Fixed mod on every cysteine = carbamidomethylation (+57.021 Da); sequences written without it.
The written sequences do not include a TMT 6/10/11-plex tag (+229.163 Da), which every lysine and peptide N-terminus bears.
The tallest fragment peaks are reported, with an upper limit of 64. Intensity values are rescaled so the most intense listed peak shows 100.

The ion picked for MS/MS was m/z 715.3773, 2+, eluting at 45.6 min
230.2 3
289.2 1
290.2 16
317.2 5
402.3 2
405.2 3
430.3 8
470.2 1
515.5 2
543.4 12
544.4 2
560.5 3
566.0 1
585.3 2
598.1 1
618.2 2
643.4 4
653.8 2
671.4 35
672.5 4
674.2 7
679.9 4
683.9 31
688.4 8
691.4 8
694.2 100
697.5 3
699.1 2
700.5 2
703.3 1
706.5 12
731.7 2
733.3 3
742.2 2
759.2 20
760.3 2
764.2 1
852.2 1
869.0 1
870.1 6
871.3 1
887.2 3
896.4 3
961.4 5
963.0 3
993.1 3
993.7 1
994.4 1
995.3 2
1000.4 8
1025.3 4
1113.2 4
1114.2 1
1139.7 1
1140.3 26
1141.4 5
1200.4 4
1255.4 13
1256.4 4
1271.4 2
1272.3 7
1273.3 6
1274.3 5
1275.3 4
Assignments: y2 = 290.2, b1 = 317.2, a2 = 402.3, y3 = 405.2, b2 = 430.3, b3 = 543.4, b3 isotope = 544.4, a4 = 643.4, b4 = 671.4, b4 isotope = 672.5, precursor-H2O^2+ = 706.5, y6-NH3 = 742.2, y6 = 759.2, y6 isotope = 760.3, b6 = 896.4, y8 = 1000.4, b8 = 1140.3, b8 isotope = 1141.4, b9 = 1255.4, b9 isotope = 1256.4
Possible identities:
  SLLQPQEDDR, confident, 99%
Chemical formula: C57[13C]4H101N16[15N]O22; Bond coverage: 8 of 9; Protein: E3 ubiquitin-protein ligase TRIM71 (TRIM71, Q2Q1W2); Taxon: Homo sapiens; Measured neutral mass: 1428.740 Da; Order not fixed by the main ion series: P5-Q6

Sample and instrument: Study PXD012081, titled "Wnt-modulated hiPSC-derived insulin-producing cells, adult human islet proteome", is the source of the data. The sample comes from Homo sapiens. Conditions of this sample: run type: fraction series; material: hiPSC-derived pancreatic endocrine cells and adult pancreatic islets (mixed in TMT pool); extract: basic pH reversed-phase peptide fraction. The protein sample was treated with trypsin for digestion. Fragmentation was carried out by CID, with Orbitrap Fusion as the instrument. Fragment masses are of low resolution, good to about 0.5 m/z.